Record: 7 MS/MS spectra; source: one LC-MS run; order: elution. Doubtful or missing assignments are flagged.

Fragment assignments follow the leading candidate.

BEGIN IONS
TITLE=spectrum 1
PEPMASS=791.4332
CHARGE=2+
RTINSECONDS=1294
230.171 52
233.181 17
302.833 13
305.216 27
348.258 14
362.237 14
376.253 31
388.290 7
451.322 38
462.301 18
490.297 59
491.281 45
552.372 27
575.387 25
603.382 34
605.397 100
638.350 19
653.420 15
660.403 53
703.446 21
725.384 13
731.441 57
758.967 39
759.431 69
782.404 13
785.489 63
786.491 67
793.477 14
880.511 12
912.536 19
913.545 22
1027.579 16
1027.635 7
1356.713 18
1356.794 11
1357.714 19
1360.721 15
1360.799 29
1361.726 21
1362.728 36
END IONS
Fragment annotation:
- 451.322: y(1) +K(tmtpro)
- 552.372: y(2) +T
- 653.420: y(3) +T
- 376.253: b(1) +(tmtpro)-A
- 491.281: b(2) +D
- 638.350: b(3) +F
- 725.384: b(4) +S
- 782.404: b(5) +G
- 793.477: y(5)-CH4SO
- 880.511: y(6)-CH4SO
- 1027.579: y(7)-CH4SO
- 348.258: a(1)
- 759.431: p-CH4SO++
- 305.216: intact tag
Proposed peptide: (tmtpro)-ADFSGM(ox)TTK(tmtpro)
Probability: 0.99
Precursor error: +9.7 ppm
Share of listed intensity explained: 30%
Backbone bonds with an ion: 8 of 8
Protein: Serpin B8 (Serpinb8, O08800)
Probably mixed in: (tmtpro)-GQIGAPM(ox)PGK(tmtpro) (2+, m/z 790.46): b(2) 490.297, b(3) 603.382, y(3) 605.397, b(4) 660.403, b(5) 731.441

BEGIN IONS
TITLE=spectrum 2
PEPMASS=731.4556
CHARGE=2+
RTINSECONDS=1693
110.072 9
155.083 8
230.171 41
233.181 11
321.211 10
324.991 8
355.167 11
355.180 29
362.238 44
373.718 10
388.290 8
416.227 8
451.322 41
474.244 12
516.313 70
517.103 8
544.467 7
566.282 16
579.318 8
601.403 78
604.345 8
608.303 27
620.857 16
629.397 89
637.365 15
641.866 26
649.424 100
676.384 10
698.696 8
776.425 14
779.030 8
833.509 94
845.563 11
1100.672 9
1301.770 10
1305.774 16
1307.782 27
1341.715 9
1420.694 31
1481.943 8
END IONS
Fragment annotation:
- 451.322: y(1) +K(tmtpro)
- 649.424: y(3) +PT
- 833.509: y(5) +PS
- 1100.672: y(8) +PGL
- 362.238: b(1) +(tmtpro)-G
- 516.313: b(3) +PG
- 629.397: b(4) +L
- 601.403: a(4)
- 155.083: int. PG
Proposed peptide: (tmtpro)-GPGLPSPTK(tmtpro)
Probability: 0.70

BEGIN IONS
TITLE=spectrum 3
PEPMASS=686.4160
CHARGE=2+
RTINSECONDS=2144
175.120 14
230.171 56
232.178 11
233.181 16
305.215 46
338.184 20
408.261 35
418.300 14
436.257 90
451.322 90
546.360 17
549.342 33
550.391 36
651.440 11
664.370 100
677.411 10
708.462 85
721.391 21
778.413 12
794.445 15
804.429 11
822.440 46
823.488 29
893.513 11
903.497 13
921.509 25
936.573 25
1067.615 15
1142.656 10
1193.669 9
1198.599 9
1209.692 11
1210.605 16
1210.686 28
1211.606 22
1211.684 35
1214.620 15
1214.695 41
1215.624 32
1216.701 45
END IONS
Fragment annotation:
- 451.322: y(1) +K(tmtpro)
- 550.391: y(2) +V
- 651.440: y(3) +T
- 708.462: y(4) +G
- 823.488: y(5) +D
- 936.573: y(6) +L
- 436.257: b(1) +(tmtpro)-M
- 549.342: b(2) +L
- 664.370: b(3) +D
- 721.391: b(4) +G
- 822.440: b(5) +T
- 921.509: b(6) +V
- 804.429: b(5)-H2O
- 903.497: b(6)-H2O
- 408.261: a(1)
- 794.445: a(5)
- 893.513: a(6)
- 677.411: p-H2O++
- 305.215: intact tag
Proposed peptide: (tmtpro)-MLDGTVK(tmtpro)
Probability: 0.99
Precursor error: +6.2 ppm
Share of listed intensity explained: 62%
Backbone bonds with an ion: 6 of 6
Protein: Talin-1 (Tln1, P26039)

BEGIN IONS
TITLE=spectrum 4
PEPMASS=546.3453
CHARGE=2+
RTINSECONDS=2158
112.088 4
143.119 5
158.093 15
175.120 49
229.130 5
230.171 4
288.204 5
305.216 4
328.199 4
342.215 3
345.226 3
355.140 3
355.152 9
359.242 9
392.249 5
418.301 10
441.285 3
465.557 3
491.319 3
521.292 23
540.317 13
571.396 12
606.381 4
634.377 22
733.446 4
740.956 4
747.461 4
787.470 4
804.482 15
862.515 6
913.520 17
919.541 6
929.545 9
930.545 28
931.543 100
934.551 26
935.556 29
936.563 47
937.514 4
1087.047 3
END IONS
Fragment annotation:
- 175.120: y(1) +R
- 288.204: y(2) +L
- 345.226: y(3) +G
- 571.396: y(5) +IL
- 392.249: b(1) +(tmtpro)-S
- 521.292: b(2) +E
- 634.377: b(3) +I
- 747.461: b(4) +L
- 804.482: b(5) +G
- 158.093: y(1)-NH3
- 328.199: y(3)-NH3
- 441.285: y(4)-NH3
- 606.381: a(3)
- 112.088: imm R-NH3
- 305.216: intact tag
Proposed peptide: (tmtpro)-SEILGLR
Probability: 0.90
Precursor error: +8.2 ppm
Share of listed intensity explained: 33%
Backbone bonds with an ion: 6 of 6
Protein: Plakophilin-2 (Pkp2, Q9CQ73)

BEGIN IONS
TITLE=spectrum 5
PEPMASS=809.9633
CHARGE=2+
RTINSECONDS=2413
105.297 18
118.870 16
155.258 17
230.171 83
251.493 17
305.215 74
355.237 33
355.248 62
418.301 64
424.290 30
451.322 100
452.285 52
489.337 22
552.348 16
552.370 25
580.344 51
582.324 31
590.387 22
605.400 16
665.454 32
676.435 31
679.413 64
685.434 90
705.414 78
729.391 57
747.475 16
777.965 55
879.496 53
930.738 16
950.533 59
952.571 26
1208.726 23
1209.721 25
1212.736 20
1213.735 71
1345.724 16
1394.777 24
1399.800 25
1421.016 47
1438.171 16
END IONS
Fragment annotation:
- 451.322: y(1) +K(tmtpro)
- 452.285: b(1) +(tmtpro)-F
- 580.344: b(3) +GA
- 679.413: b(4) +V
- 879.496: b(6) +EA
- 950.533: b(7) +A
- 605.400: y(3)-CH4SO
- 676.435: y(4)-CH4SO
- 747.475: y(5)-CH4SO
- 424.290: a(1)
- 552.348: a(3)
- 777.965: p-CH4SO++
- 305.215: intact tag
Proposed peptide: (tmtpro)-FGAVEAAM(ox)AK(tmtpro)
Probability: 0.80

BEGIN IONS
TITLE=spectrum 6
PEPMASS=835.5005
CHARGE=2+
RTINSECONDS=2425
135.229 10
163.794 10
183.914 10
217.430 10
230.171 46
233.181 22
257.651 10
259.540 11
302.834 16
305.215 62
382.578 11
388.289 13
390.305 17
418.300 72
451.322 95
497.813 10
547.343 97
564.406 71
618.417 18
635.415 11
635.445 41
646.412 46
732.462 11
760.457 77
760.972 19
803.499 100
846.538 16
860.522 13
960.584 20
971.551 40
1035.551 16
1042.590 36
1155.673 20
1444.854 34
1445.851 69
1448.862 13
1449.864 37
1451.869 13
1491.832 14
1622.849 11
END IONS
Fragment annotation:
- 451.322: y(1) +K(tmtpro)
- 564.406: y(2) +L
- 635.445: y(3) +A
- 418.300: b(1) +(tmtpro)-L
- 547.343: b(2) +E
- 646.412: b(3) +V
- 760.457: b(4) +N
- 1035.551: b(6) +M(ox)Q
- 846.538: y(5)-CH4SO
- 960.584: y(6)-CH4SO
- 971.551: b(6)-CH4SO
- 1042.590: b(7)-CH4SO
- 1155.673: b(8)-CH4SO
- 390.305: a(1)
- 618.417: a(3)
- 732.462: a(4)
- 803.499: p-CH4SO++
- 305.215: intact tag
Proposed peptide: (tmtpro)-LEVNM(ox)QALK(tmtpro)
Probability: 0.95
Precursor error: +8.1 ppm
Share of listed intensity explained: 68%
Backbone bonds with an ion: 7 of 8
Protein: Myosin-11 (Myh11, O08638)

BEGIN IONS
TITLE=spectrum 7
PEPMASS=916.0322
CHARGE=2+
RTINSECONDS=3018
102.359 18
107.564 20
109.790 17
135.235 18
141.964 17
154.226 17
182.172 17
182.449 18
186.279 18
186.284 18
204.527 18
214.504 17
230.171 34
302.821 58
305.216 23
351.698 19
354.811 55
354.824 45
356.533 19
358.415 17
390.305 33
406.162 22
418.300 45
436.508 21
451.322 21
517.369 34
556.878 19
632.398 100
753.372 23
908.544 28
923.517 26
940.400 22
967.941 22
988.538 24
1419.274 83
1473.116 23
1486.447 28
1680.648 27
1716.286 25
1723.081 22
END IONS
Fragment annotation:
- 451.322: y(1) +K(tmtpro)
- 908.544: y(5)
- 418.300: b(1) +(tmtpro)-L
- 517.369: b(2) +V
- 632.398: b(3) +D
- 923.517: b(5) +YQ
- 390.305: a(1)
- 305.216: intact tag
Proposed peptide: (tmtpro)-LVDYQSQLEK(tmtpro)
Probability: 0.60

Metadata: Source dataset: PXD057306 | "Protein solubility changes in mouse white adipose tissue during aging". This sample is of Mus musculus origin. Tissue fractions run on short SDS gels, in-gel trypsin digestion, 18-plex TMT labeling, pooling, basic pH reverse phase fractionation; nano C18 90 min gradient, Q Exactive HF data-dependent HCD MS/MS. Conditions of this sample: run type: fraction series; material: white adipose tissue; fraction: basic pH reverse phase fraction 34. Protease: trypsin. The mass spectrometer used was Q Exactive HF, with HCD as the fragmentation method.